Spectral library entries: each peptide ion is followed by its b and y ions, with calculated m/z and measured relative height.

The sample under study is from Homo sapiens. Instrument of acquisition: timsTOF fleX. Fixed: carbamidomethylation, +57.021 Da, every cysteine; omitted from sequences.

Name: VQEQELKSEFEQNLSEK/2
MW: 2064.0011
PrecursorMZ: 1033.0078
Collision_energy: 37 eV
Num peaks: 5
363.187 93 y3+
614.278 100 b5+
727.362 92 b6+
1210.559 39 y10+
1338.654 53 y11+

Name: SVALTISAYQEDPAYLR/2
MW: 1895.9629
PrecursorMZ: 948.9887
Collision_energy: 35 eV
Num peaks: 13
288.203 100 y2+
371.229 76 b4+
472.277 45 b5+
585.361 64 b6+
619.356 77 y5+
734.383 32 y6+
863.426 48 y7+
906.493 74 b9+
991.484 66 y8+
1154.548 42 y9+
1163.594 37 b11+
1225.585 45 y10+
1312.617 71 y11+

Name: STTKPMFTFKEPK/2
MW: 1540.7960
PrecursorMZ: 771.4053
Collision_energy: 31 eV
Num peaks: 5
373.208 96 y3+
894.439 60 b8+
1041.507 100 b9+
1124.581 71 y9+
1298.645 16 b11+

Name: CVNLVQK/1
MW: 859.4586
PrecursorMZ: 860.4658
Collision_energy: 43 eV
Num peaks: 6
374.149 61 b3+
374.240 100 y3+
487.233 80 b4+
586.302 93 b5+
601.367 74 y5+
714.360 30 b6+

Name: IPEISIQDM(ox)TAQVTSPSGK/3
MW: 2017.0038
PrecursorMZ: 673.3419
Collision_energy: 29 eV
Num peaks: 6
437.735 79 y9++
488.259 100 y10++
803.426 81 y8+
874.463 49 y9+
975.511 36 y10+
1043.508 32 b9+

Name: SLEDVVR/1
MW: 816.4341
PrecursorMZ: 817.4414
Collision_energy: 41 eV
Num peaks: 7
274.187 100 y2+
373.256 91 y3+
445.193 59 b4+
488.283 56 y4+
544.261 67 b5+
617.325 72 y5+
643.330 89 b6+

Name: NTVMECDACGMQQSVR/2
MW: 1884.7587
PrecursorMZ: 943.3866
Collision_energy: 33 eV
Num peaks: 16
315.166 100 b3+
361.219 83 y3+
446.207 38 b4+
489.278 63 y4+
575.249 74 b5+
617.337 62 y5+
735.280 62 b6+
805.398 83 y7+
921.344 54 b8+
965.429 32 y8+
1036.466 54 y9+
1151.493 69 y10+
1269.437 69 b11+
1311.524 43 y11+
1440.566 60 y12+
1525.554 57 b13+

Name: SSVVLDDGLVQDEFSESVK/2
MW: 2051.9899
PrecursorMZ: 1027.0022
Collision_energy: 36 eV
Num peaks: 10
373.208 69 b4+
462.256 100 y4+
486.292 85 b5+
601.319 25 b6+
696.356 42 y6+
716.346 88 b7+
773.368 38 b8+
886.452 78 b9+
940.426 51 y8+
1068.484 34 y9+

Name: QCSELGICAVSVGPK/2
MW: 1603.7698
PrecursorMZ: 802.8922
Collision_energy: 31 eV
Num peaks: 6
487.287 71 y5+
618.255 100 b5+
788.361 40 b7+
817.424 70 y8+
930.508 71 y9+
987.529 83 y10+

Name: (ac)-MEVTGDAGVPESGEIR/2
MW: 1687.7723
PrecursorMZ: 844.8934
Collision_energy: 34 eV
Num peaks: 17
303.101 47 b2+
402.169 31 b3+
474.267 23 y4+
503.217 51 b4+
560.238 23 b5+
561.299 20 y5+
675.265 23 b6+
746.303 65 b7+
787.394 100 y7+
803.324 28 b8+
886.463 51 y8+
902.392 25 b9+
943.484 57 y9+
1014.521 9 y10+
1129.548 14 y11+
1186.570 27 y12+
1287.618 26 y13+

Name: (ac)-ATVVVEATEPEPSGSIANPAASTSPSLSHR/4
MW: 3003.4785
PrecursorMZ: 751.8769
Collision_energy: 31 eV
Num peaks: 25
314.171 25 b3+
392.209 21 y7++
413.239 54 b4+
486.249 92 y9++
512.294 38 y4+
512.308 100 b5+
521.767 12 y10++
641.350 29 b6+
662.834 49 y13++
696.379 34 y6+
712.388 36 b7+
754.894 22 y15++
783.411 34 y7+
813.435 21 b8+
870.437 26 y18++
884.458 18 y8+
918.964 39 y19++
942.478 35 b9+
971.490 18 y9+
1032.011 34 y21++
1042.528 27 y10+
1096.533 33 y22++
1182.575 20 y24++
1210.617 4 y12+
1247.096 26 y25++

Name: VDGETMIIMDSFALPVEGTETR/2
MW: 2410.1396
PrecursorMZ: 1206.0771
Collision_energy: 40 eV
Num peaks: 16
405.209 49 y3+
563.278 41 y5+
633.255 49 b6+
692.321 34 y6+
746.339 64 b7+
859.423 9 b8+
888.442 48 y8+
990.463 34 b9+
1001.526 37 y9+
1072.563 41 y10+
1105.490 21 b10+
1219.632 46 y11+
1306.664 100 y12+
1410.628 24 b13+
1523.712 53 b14+
1552.731 16 y14+

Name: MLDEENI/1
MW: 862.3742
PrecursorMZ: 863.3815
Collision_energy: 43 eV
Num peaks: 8
360.159 37 b3+
375.187 39 y3+
489.201 26 b4+
504.230 29 y4+
618.244 100 b5+
619.257 17 y5+
732.287 49 b6+
732.341 27 y6+